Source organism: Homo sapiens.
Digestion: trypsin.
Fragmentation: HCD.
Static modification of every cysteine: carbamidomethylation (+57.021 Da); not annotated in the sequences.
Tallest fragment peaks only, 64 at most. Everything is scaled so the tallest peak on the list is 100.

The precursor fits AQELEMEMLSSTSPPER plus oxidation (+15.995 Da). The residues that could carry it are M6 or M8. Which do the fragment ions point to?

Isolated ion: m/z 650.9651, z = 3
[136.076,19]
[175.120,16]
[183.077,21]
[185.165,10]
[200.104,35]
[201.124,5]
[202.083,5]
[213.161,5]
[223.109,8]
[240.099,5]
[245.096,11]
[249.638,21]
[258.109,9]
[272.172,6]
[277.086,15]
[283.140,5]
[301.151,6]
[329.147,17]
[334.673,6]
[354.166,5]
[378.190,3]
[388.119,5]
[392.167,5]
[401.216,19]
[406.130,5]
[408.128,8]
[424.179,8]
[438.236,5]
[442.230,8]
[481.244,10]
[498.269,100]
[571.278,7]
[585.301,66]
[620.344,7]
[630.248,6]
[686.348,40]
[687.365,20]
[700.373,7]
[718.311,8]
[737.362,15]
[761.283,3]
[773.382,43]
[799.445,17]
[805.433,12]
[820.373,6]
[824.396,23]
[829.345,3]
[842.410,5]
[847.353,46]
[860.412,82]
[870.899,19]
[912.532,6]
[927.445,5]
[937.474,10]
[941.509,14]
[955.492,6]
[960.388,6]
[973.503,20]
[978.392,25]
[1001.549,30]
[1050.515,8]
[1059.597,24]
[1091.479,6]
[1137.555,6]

The observation of b6 at 718.311 and b7 at 847.353 is consistent with M6 and inconsistent with M8. The modification is placed on M6, which gives AQELEM[Oxidation]EMLSSTSPPER.

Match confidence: secure, 99%
Labelled peaks: y1 at 175.120 | y3 at 401.216 | y4 at 498.269 | y4^2 at 249.638 | y5 at 585.301 | y6 at 686.348 | y7 at 773.382 | y8 at 860.412 | y9 at 973.503 | b2 at 200.104 | b3 at 329.147 | b4 at 442.230 | b5 at 571.278 | b6 at 718.311 | b7 at 847.353 | b8 at 978.392 | b9 at 1091.479 | y4-NH3 at 481.244 | y6-H2O^2 at 334.673 | y7-H2O^2 at 378.190 | y8-H2O at 842.410 | y9-H2O at 955.492 | b2-NH3 at 183.077 | b7-H2O at 829.345 | b8-H2O at 960.388 | a3 at 301.151 | int. LS at 201.124 | int. QE-H2O at 240.099 | int. QE at 258.109 | int. EM[Oxidation] at 277.086 | int. EM[Oxidation]E-H2O at 388.119 | int. EM[Oxidation]E at 406.130 | int. M[Oxidation]EM at 408.128